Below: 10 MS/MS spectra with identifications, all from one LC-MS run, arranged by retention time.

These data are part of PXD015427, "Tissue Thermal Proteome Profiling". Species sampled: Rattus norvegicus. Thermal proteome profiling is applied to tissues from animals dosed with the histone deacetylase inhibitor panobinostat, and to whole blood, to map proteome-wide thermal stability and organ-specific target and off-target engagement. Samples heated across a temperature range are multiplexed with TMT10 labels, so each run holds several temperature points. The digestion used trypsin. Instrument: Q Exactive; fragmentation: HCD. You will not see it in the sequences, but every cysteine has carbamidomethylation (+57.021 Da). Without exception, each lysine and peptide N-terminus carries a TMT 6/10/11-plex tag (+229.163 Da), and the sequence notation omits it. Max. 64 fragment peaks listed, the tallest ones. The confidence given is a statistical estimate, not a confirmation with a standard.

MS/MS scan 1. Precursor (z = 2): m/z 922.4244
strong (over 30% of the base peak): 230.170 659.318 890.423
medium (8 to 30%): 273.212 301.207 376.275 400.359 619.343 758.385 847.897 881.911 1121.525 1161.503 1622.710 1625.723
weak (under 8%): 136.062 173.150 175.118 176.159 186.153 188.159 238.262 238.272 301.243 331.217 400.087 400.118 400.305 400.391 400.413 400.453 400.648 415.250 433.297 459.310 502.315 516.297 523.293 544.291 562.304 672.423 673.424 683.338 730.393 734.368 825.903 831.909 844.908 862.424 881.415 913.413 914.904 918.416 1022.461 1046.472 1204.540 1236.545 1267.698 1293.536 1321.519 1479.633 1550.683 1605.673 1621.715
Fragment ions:
m/z 376.275: y1 +K
m/z 683.338: y3 +CM[Oxidation]
m/z 301.207: b1 +A
m/z 415.250: b2 +N
m/z 544.291: b3 +E
m/z 659.318: b4 +D
m/z 758.385: b5 +V
m/z 918.416: b6 +C
m/z 1046.472: b7 +Q
m/z 1161.503: b8 +D
m/z 1321.519: b9 +C
m/z 459.310: y2-CH4SO
m/z 619.343: y3-CH4SO
m/z 734.368: y4-CH4SO
m/z 862.424: y5-CH4SO
m/z 1022.461: y6-CH4SO
m/z 1121.525: y7-CH4SO
m/z 1236.545: y8-CH4SO
m/z 1479.633: y10-CH4SO
m/z 273.212: a1
m/z 516.297: a3
m/z 730.393: a5
m/z 890.423: a6
m/z 1293.536: a9
m/z 913.413: precursor-H2O++
m/z 230.170: cleaved tag
Match: ANEDVCQDCM[Oxidation]K - 99%
Bond coverage: 10 of 10 | Protein match: Prosaposin (Psap, P10960)

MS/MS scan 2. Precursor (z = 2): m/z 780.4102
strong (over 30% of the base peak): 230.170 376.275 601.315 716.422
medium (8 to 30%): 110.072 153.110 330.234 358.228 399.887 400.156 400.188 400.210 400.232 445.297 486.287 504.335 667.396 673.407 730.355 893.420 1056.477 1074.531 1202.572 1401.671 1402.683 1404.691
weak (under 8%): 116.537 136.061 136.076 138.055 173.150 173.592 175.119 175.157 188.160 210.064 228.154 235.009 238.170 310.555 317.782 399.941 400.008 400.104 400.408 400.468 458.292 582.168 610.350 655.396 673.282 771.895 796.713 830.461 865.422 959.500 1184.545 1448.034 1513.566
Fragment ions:
m/z 376.275: y1 +K
m/z 504.335: y2 +Q
m/z 667.396: y3 +Y
m/z 830.461: y4 +Y
m/z 959.500: y5 +E
m/z 1074.531: y6 +D
m/z 358.228: b1 +Q
m/z 486.287: b2 +Q
m/z 601.315: b3 +D
m/z 730.355: b4 +E
m/z 893.420: b5 +Y
m/z 1056.477: b6 +Y
m/z 1184.545: b7 +Q
m/z 330.234: a1
m/z 458.292: a2
m/z 865.422: a5
m/z 771.895: precursor-NH3++
m/z 136.076: Imm-Y
m/z 230.170: cleaved tag
Match: QQDEYYQK - 99%
Bond coverage: 7 of 7 | Protein match: Phosphatidylcholine-sterol acyltransferase (Lcat, P18424)

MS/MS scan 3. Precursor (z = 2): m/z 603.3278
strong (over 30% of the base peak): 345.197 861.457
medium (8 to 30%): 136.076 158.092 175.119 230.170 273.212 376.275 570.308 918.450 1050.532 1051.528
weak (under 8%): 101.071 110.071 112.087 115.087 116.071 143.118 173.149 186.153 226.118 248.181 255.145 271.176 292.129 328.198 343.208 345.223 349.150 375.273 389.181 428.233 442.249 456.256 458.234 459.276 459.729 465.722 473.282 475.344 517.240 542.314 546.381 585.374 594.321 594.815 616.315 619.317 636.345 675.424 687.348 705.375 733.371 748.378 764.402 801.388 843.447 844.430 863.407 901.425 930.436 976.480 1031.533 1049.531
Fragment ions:
m/z 175.119: y1 +R
m/z 345.223: y3 +GL
m/z 473.282: y4 +Q
m/z 636.345: y5 +Y
m/z 764.402: y6 +Q
m/z 861.457: y7 +P
m/z 345.197: b1 +D
m/z 442.249: b2 +P
m/z 570.308: b3 +Q
m/z 733.371: b4 +Y
m/z 918.450: b6 +QG
m/z 1031.533: b7 +L
m/z 158.092: y1-NH3
m/z 271.176: y2-NH3
m/z 328.198: y3-NH3
m/z 456.256: y4-NH3
m/z 619.317: y5-NH3
m/z 844.430: y7-NH3
m/z 901.425: b6-NH3
m/z 542.314: a3
m/z 705.375: a4
m/z 594.321: precursor-H2O++
m/z 594.815: precursor-NH3++
m/z 226.118: internal-PQ
m/z 292.129: internal-QY
m/z 349.150: internal-YQG
m/z 389.181: internal-PQY
m/z 517.240: internal-PQYQ
m/z 687.348: internal-PQYQGL
m/z 101.071: Imm-Q
m/z 112.087: Imm-R-NH3
m/z 136.076: Imm-Y
m/z 230.170: cleaved tag
Match: DPQYQGLR - 99%
Bond coverage: 7 of 7 | Protein match: Serine--tRNA ligase, mitochondrial (Sars2, D3ZM09)

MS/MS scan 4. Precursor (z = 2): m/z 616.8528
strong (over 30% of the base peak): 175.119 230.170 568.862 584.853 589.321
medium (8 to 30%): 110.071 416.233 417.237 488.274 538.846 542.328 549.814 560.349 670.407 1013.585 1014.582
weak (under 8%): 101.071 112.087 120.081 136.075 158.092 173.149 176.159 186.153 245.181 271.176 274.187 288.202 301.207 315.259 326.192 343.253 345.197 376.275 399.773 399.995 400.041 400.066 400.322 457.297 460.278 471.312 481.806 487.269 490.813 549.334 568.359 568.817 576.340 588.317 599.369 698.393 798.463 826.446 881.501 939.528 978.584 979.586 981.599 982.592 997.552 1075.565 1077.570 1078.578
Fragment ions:
m/z 175.119: y1 +R
m/z 288.202: y2 +L
m/z 343.253: b1 +L
m/z 471.312: b2 +Q
m/z 599.369: b3 +Q
m/z 670.407: b4 +A
m/z 798.463: b5 +Q
m/z 158.092: y1-NH3
m/z 271.176: y2-NH3
m/z 698.393: y6-CH4SO
m/z 826.446: y7-CH4SO
m/z 881.501: b6-CH4SO
m/z 315.259: a1
m/z 584.853: precursor-CH4SO++
m/z 101.071: Imm-Q
m/z 112.087: Imm-R-NH3
m/z 230.170: cleaved tag
Match: LQQAQM[Oxidation]LR - 90%
Bond coverage: 7 of 7 | Protein match: histone acetyltransferase (Ep300, A0ABK0LGW0)

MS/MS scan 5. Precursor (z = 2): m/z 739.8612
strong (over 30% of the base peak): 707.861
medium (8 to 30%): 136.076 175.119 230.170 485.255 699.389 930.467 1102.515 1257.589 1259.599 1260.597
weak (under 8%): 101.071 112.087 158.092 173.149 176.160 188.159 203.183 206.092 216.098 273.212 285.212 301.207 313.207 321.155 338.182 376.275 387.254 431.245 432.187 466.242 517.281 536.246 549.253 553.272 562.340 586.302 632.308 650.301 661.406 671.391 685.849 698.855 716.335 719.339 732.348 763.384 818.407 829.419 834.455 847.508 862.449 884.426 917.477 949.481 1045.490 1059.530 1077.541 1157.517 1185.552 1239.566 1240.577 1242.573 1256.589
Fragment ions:
m/z 175.119: y1 +R
m/z 338.182: y2 +Y
m/z 466.242: y3 +Q
m/z 553.272: y4 +S
m/z 716.335: y5 +Y
m/z 829.419: y6 +L
m/z 930.467: y7 +T
m/z 1045.490: y8 +D
m/z 1102.515: y9 +G
m/z 549.253: b3 +M[Oxidation]GD
m/z 650.301: b4 +T
m/z 763.384: b5 +L
m/z 158.092: y1-NH3
m/z 321.155: y2-NH3
m/z 536.246: y4-NH3
m/z 485.255: b3-CH4SO
m/z 586.302: b4-CH4SO
m/z 699.389: b5-CH4SO
m/z 862.449: b6-CH4SO
m/z 949.481: b7-CH4SO
m/z 1077.541: b8-CH4SO
m/z 707.861: precursor-CH4SO++
m/z 101.071: Imm-Q
m/z 112.087: Imm-R-NH3
m/z 136.076: Imm-Y
m/z 230.170: cleaved tag
Match: M[Oxidation]GDTLYSQYR - 99%
Bond coverage: 9 of 9 | Protein match: Embigin (Emb, O88775)

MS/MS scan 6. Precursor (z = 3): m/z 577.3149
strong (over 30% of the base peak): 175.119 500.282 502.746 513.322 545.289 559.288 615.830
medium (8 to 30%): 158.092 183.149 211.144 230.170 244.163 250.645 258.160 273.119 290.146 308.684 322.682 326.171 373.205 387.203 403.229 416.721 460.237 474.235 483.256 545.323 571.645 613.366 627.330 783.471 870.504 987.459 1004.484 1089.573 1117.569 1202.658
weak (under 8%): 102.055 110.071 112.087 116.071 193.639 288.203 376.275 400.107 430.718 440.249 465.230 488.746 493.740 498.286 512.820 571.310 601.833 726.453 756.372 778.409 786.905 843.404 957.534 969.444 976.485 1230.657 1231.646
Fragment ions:
m/z 175.119: y1 +R
m/z 290.146: y2 +D
m/z 403.229: y3 +I
m/z 500.282: y4 +P
m/z 250.645: y4++
m/z 613.366: y5 +L
m/z 726.453: y6 +L
m/z 783.471: y7 +G
m/z 870.504: y8 +S
m/z 957.534: y9 +S
m/z 193.639: b1++ +R
m/z 258.160: b2++ +E
m/z 322.682: b3++ +E
m/z 387.203: b4++ +E
m/z 430.718: b5++ +S
m/z 474.235: b6++ +S
m/z 1004.484: b7 +G
m/z 502.746: b7++
m/z 1117.569: b8 +L
m/z 559.288: b8++
m/z 1230.657: b9 +L
m/z 615.830: b9++
m/z 778.409: b12++ +PID
m/z 158.092: y1-NH3
m/z 273.119: y2-NH3
m/z 483.256: y4-NH3
m/z 498.286: b2-NH3
m/z 627.330: b3-NH3
m/z 756.372: b4-NH3
m/z 843.404: b5-NH3
m/z 465.230: b6-H2O++
m/z 987.459: b7-NH3
m/z 493.740: b7-H2O++
m/z 976.485: a7
m/z 1089.573: a8
m/z 1202.658: a9
m/z 571.310: precursor-H2O+++
m/z 183.149: internal-LP-CO
m/z 211.144: internal-LP
m/z 326.171: internal-PID
m/z 102.055: Imm-E
m/z 112.087: Imm-R-NH3
m/z 230.170: cleaved tag
m/z 571.645: precursor-H2O+++ isotope
Match: REEESSGLLPIDR - 99%
Bond coverage: 12 of 12

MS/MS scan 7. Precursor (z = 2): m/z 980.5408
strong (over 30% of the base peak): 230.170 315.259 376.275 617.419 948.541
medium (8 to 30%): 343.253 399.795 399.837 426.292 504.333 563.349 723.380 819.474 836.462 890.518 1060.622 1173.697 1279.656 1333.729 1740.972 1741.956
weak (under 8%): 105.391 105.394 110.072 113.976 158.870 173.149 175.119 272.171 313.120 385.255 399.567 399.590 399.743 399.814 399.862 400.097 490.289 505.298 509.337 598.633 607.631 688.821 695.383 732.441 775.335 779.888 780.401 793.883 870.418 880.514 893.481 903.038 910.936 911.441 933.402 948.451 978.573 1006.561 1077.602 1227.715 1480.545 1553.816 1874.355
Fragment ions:
m/z 376.275: y1 +K
m/z 504.333: y2 +Q
m/z 617.419: y3 +I
m/z 732.441: y4 +D
m/z 819.474: y5 +S
m/z 890.518: y6 +A
m/z 1060.622: y8 +GL
m/z 1173.697: y9 +L
m/z 1333.729: y10 +C
m/z 343.253: b1 +I
m/z 490.289: b2 +M[Oxidation]
m/z 426.292: b2-CH4SO
m/z 563.349: b3-CH4SO
m/z 723.380: b4-CH4SO
m/z 836.462: b5-CH4SO
m/z 893.481: b6-CH4SO
m/z 1077.602: b8-CH4SO
m/z 1279.656: b10-CH4SO
m/z 315.259: a1
m/z 948.541: precursor-CH4SO++
m/z 110.072: Imm-H
m/z 230.170: cleaved tag
Match: IM[Oxidation]HCLGLASDIQK - 99%
Bond coverage: 11 of 12 | Protein match: Biliverdin reductase A (Blvra, P46844)

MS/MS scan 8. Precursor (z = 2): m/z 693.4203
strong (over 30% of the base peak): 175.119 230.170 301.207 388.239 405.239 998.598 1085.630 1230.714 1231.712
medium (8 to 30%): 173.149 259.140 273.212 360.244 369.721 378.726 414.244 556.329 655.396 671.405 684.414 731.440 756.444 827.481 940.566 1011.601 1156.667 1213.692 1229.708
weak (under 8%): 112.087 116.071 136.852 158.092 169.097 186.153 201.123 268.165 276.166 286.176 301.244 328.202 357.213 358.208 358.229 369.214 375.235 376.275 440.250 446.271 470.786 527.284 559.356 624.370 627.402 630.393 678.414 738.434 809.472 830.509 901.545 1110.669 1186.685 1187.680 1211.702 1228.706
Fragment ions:
m/z 175.119: y1 +R
m/z 276.166: y2 +T
m/z 375.235: y3 +V
m/z 446.271: y4 +A
m/z 559.356: y5 +L
m/z 630.393: y6 +A
m/z 731.440: y7 +T
m/z 830.509: y8 +V
m/z 901.545: y9 +A
m/z 998.598: y10 +P
m/z 1085.630: y11 +S
m/z 301.207: b1 +A
m/z 388.239: b2 +S
m/z 556.329: b4 +PA
m/z 655.396: b5 +V
m/z 756.444: b6 +T
m/z 827.481: b7 +A
m/z 940.566: b8 +L
m/z 1011.601: b9 +A
m/z 1110.669: b10 +V
m/z 158.092: y1-NH3
m/z 259.140: y2-NH3
m/z 358.208: y3-NH3
m/z 738.434: b6-H2O
m/z 809.472: b7-H2O
m/z 273.212: a1
m/z 360.244: a2
m/z 627.402: a5
m/z 684.414: precursor-H2O++
m/z 169.097: internal-PA
m/z 201.123: internal-VT
m/z 268.165: internal-PAV
m/z 286.176: internal-TAL
m/z 357.213: internal-TALA
m/z 369.214: internal-PAVT
m/z 440.250: internal-PAVTA
m/z 112.087: Imm-R-NH3
m/z 230.170: cleaved tag
Match: ASPAVTALAVTR - 99%
Bond coverage: 11 of 11

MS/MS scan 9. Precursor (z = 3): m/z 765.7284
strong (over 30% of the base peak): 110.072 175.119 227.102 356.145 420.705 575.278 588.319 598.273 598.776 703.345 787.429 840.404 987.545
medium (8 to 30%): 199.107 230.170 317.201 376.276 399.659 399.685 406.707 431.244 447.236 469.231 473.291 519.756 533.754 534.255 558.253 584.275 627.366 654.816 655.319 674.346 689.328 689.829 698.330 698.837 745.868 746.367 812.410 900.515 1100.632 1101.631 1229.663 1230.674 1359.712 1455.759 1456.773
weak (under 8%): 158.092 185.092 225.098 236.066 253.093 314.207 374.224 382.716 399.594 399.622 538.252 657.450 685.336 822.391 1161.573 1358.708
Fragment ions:
m/z 175.119: y1 +R
m/z 575.278: y5
m/z 674.346: y6 +V
m/z 787.429: y7 +L
m/z 900.515: y8 +L
m/z 987.545: y9 +S
m/z 1100.632: y10 +L
m/z 1229.663: y11 +E
m/z 1358.708: y12 +E
m/z 1455.759: y13 +P
m/z 317.201: b1 +S
m/z 374.224: b2 +G
m/z 473.291: b3 +V
m/z 588.319: b4 +D
m/z 703.345: b5 +D
m/z 840.404: b6 +H
m/z 420.705: b6++
m/z 469.231: b7++ +P
m/z 533.754: b8++ +E
m/z 598.273: b9++ +E
m/z 654.816: b10++ +L
m/z 698.330: b11++ +S
m/z 158.092: y1-NH3
m/z 558.253: y5-NH3
m/z 685.336: b5-H2O
m/z 822.391: b6-H2O
m/z 689.328: b11-H2O++
m/z 745.868: b12-H2O++
m/z 812.410: a6
m/z 199.107: internal-PT
m/z 225.098: internal-DH-CO
m/z 227.102: internal-PE
m/z 253.093: internal-DH
m/z 314.207: internal-LSL
m/z 356.145: internal-PEE
m/z 110.072: Imm-H
m/z 230.170: cleaved tag
m/z 534.255: b8++ isotope
m/z 689.829: b11-H2O++ isotope
m/z 698.837: b11++ isotope
m/z 746.367: b12-H2O++ isotope
m/z 1230.674: y11 isotope
m/z 1359.712: y12 isotope
Match: SGVDDHPEELSLLVPTSDR - 99%
Bond coverage: 15 of 18

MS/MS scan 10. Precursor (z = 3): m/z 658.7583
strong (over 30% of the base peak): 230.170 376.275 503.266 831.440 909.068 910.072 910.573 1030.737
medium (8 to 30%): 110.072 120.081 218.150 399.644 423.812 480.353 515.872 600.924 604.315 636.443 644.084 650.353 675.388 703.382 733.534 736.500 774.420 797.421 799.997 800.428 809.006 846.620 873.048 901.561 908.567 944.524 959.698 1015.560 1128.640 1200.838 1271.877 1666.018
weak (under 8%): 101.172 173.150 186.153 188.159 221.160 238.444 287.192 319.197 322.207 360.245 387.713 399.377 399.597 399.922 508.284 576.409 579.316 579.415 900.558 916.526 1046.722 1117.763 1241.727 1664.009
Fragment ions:
m/z 376.275: y1 +K
m/z 733.534: y2 +K
m/z 846.620: y3 +I
m/z 423.812: y3++
m/z 959.698: y4 +L
m/z 480.353: y4++
m/z 1030.737: y5 +A
m/z 515.872: y5++
m/z 1200.838: y7 +GI
m/z 600.924: y7++
m/z 1271.877: y8 +A
m/z 636.443: y8++
m/z 736.500: y10++ +TV
m/z 287.192: b1 +G
m/z 503.266: b3 +TD
m/z 604.315: b4 +T
m/z 703.382: b5 +V
m/z 774.420: b6 +A
m/z 831.440: b7 +G
m/z 944.524: b8 +I
m/z 1015.560: b9 +A
m/z 1128.640: b10 +L
m/z 1241.727: b11 +I
m/z 799.997: b12++ +K
m/z 360.245: a2
m/z 675.388: a5
m/z 916.526: a8
m/z 230.170: cleaved tag
Match: GTDTVAGIALIKK - 99%
Bond coverage: 11 of 12 | Protein match: Nicotinamide phosphoribosyltransferase (Nampt, Q80Z29)